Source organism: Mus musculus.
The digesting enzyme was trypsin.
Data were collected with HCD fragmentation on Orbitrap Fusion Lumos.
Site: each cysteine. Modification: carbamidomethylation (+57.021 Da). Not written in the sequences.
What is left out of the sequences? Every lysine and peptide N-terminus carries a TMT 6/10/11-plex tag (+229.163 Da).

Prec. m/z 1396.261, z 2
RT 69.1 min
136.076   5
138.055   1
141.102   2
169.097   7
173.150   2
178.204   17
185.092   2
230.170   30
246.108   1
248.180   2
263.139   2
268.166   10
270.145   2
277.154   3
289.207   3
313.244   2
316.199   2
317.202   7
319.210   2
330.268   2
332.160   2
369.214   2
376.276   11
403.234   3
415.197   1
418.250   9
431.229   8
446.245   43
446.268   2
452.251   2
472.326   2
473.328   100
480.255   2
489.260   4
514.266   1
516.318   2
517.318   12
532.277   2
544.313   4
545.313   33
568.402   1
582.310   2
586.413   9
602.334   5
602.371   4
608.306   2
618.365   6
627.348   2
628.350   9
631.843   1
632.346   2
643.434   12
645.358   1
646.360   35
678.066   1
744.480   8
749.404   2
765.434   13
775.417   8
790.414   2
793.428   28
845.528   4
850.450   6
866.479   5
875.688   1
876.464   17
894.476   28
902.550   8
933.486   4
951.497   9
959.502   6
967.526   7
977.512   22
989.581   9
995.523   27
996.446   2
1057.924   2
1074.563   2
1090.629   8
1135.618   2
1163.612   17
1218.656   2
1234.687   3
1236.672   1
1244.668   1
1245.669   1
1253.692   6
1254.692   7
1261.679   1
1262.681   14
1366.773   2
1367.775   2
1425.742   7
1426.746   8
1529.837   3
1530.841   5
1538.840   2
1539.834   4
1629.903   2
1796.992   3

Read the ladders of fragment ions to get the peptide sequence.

The neutral mass is 2790.507 Da for the 2+ precursor at m/z 1396.261.

With water plus a proton (19.018) as the starting point, the y ladder from the C-terminus reads:
y1 376.276: +357.258 = K(+229.16)
y2 473.328: +97.052 = P
y3 586.413: +113.085 = L/I
y4 643.434: +57.021 = G
y5 744.480: +101.046 = T
y6 845.528: +101.048 = T
y7 902.550: +57.022 = G
y8 989.581: +87.031 = S
y9 1090.629: +101.048 = T
y10 1253.692: +163.063 = Y
y11 1366.773: +113.081 = L/I
y12 1529.837: +163.064 = Y
y 1796.992: +267.155 = a gap (residues unknown)
Taking the last y ion from MH+ leaves 994.52 = a gap (residues unknown)

b series, N-terminal end first, starting from the mass of a proton (1.007):
b1 317.202: +316.195 = S with the terminal +229.16
b2 446.245: +129.043 = E
b3 545.313: +99.068 = V
b4 646.360: +101.047 = T
b5 793.428: +147.068 = F
b6 894.476: +101.048 = T
b7 995.523: +101.047 = T
b9 1163.612: +168.089 = a gap that may be A + P (this step gives no order)
b10 1262.681: +99.069 = V
b11 1425.742: +163.061 = Y
b12 1538.840: +113.098 = L/I

Result: SEVTFTT[168.089 Da]VYLYTSGTTGLPK, incomplete where a mass is shown. Mass does not tell L from I, so L stands for either.

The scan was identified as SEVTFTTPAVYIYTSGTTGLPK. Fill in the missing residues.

168.089: PA, 168.090 by calculation
Whole peptide: calculated 2790.510 Da, measured 2790.507.

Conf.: 99%
Fragment ions: 376.28 = y(1) +K, 473.33 = y(2) +P, 586.41 = y(3) +L, 643.43 = y(4) +G, 744.48 = y(5) +T, 845.53 = y(6) +T, 902.55 = y(7) +G, 989.58 = y(8) +S, 1090.63 = y(9) +T, 1253.69 = y(10) +Y, 1366.77 = y(11) +I, 1529.84 = y(12) +Y, 1796.99 = y(15) +PAV, 317.20 = b(1) +S, 446.25 = b(2) +E, 545.31 = b(3) +V, 646.36 = b(4) +T, 793.43 = b(5) +F, 894.48 = b(6) +T, 995.52 = b(7) +T, 1163.61 = b(9) +PA, 1262.68 = b(10) +V, 1425.74 = b(11) +Y, 1538.84 = b(12) +I, 568.40 = y(3)-H2O, 1236.67 = y(10)-NH3, 628.35 = b(4)-H2O, 775.42 = b(5)-H2O, 876.46 = b(6)-H2O, 977.51 = b(7)-H2O, 1074.56 = b(8)-H2O, 1244.67 = b(10)-H2O, 289.21 = a(1), 418.25 = a(2), 517.32 = a(3), 618.37 = a(4), 765.43 = a(5), 866.48 = a(6), 967.53 = a(7), 1135.62 = a(9), 1234.69 = a(10), 141.10 = int. PA-CO, 169.10 = int. PA, 246.11 = int. TSG, 263.14 = int. VY, 268.17 = int. PAV, 270.15 = int. TPA, 277.15 = int. YI, 369.21 = int. TPAV, 431.23 = int. PAVY, 544.31 = int. PAVYI, 136.08 = imm Y, 230.17 = intact tag, 1245.67 = b(10)-H2O isotope, 1254.69 = y(10) isotope, 1367.78 = y(11) isotope, 1426.75 = b(11) isotope, 1530.84 = y(12) isotope, 1539.83 = b(12) isotope